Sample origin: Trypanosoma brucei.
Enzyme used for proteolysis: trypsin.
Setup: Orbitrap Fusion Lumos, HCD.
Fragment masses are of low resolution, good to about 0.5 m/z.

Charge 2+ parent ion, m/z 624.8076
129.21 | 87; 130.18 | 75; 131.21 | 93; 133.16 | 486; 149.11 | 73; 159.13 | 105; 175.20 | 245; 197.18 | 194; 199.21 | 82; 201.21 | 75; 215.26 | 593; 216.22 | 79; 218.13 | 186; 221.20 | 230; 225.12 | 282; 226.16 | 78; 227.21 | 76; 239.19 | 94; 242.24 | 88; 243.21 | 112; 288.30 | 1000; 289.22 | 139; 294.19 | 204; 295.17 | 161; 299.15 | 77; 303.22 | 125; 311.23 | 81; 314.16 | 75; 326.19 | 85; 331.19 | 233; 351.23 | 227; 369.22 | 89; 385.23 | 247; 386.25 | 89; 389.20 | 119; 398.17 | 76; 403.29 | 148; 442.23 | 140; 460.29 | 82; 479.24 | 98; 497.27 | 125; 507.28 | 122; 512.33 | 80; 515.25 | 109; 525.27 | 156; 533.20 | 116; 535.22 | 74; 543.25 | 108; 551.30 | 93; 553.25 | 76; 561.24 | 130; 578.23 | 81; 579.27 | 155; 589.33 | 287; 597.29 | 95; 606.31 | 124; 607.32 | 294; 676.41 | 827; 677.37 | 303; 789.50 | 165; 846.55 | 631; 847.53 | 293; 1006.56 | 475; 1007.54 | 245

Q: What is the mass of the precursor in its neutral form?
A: Neutral mass: 1247.601 Da; formula: (m/z − 1.00728) × 2.

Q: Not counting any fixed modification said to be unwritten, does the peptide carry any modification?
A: Yes, the peptide has carbamidomethylation on C3.

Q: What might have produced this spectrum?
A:
#1 ELC[Carbamidomethyl]GISWDIR (confidence 99%)

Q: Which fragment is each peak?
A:
ion	m/z
imm(W)	159.13
y1	175.20
a2	215.26
b2-H2O	225.12
b2	243.21
y2	288.30
b3-H2O	385.23
y3 or b3	403.29
b4-H2O	442.23
b4	460.29
y4	589.33
y5	676.41
y5 isotope	677.37
y6	789.50
y7	846.55
y7 isotope	847.53
y8	1006.56
y8 isotope	1007.54

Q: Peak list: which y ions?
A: y1, y2, y4, y5, y6, y7 and y8.

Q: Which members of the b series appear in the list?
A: b2 and b4.

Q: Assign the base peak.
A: Ion: y2. m/z: 288.30. Corresponds to the last 2 residues (IR), charge 1+.